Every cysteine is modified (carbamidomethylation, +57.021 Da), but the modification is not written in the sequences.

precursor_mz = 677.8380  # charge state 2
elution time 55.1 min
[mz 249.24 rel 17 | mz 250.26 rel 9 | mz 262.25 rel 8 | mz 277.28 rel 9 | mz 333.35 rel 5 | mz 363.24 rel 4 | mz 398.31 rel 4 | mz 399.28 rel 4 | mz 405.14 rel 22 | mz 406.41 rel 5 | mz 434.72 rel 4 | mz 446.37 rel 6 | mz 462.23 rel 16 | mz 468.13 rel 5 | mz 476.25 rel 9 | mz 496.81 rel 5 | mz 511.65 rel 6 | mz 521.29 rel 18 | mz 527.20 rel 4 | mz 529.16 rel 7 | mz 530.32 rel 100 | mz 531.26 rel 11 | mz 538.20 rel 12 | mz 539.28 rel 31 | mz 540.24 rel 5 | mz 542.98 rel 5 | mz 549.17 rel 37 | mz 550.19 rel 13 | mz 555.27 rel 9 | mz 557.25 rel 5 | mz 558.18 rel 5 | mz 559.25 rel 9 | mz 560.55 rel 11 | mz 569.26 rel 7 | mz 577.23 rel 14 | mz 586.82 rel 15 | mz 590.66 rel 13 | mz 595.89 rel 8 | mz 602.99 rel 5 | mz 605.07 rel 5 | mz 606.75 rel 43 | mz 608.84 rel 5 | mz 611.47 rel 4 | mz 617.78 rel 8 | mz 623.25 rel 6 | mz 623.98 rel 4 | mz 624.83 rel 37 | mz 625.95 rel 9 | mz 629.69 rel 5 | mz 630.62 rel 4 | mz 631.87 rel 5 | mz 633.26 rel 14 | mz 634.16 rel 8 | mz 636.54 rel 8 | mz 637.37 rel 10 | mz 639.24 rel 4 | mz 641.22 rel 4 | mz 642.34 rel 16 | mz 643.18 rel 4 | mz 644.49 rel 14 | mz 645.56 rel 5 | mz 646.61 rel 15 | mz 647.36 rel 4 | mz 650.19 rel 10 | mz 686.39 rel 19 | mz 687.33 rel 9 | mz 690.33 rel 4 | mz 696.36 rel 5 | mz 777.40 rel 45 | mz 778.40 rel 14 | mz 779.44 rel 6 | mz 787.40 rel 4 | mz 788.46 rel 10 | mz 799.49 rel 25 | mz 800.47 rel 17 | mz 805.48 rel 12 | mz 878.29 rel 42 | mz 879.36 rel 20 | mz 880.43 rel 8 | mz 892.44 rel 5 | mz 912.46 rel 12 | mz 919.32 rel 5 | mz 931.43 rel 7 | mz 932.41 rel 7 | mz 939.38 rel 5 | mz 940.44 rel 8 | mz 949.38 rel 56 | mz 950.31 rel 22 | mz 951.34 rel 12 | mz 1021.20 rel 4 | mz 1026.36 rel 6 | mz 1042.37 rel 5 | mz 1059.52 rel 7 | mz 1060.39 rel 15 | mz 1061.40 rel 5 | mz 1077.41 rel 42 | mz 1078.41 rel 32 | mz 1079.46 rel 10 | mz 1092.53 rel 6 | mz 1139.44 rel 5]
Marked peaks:
m/z 650.19: y5
m/z 1092.53: y10
m/z 405.14: b4
m/z 476.25: b5 +A
m/z 577.23: b6 +T
m/z 919.32: b9 +KIT
m/z 633.26: y5-NH3
m/z 559.25: b6-H2O
Shortlist:
1. DFAAATKITCEK (confidence 0.98)
PTMs: only the fixed ones
Chemical formula: C58H95N15O20S
Monoisotopic mass: 1353.6599 Da
Error: +1.2 ppm
Intensity explained: 7%
Bonds covered: 6 of 11
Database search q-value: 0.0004
Protein's organism: Drosophila melanogaster
Precursor neutral mass: 1353.661 Da

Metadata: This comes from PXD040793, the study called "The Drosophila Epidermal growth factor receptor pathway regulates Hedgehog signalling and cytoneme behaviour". The sample material stems from Drosophila melanogaster. Experimental condition: material: whole larvae; genotype: act-Gal4, Gal80ts > UAS-RFP; treatment: RFP-Trap pull-down of RFP alone (control); time: 18 h transgene expression; extract: RFP-Trap immunoprecipitate. The peptides come from proteins digested with trypsin. Peptides were fragmented with CID and the spectra were recorded on LTQ Orbitrap Velos. Fragments were measured at unit resolution, so match them within 0.5 m/z.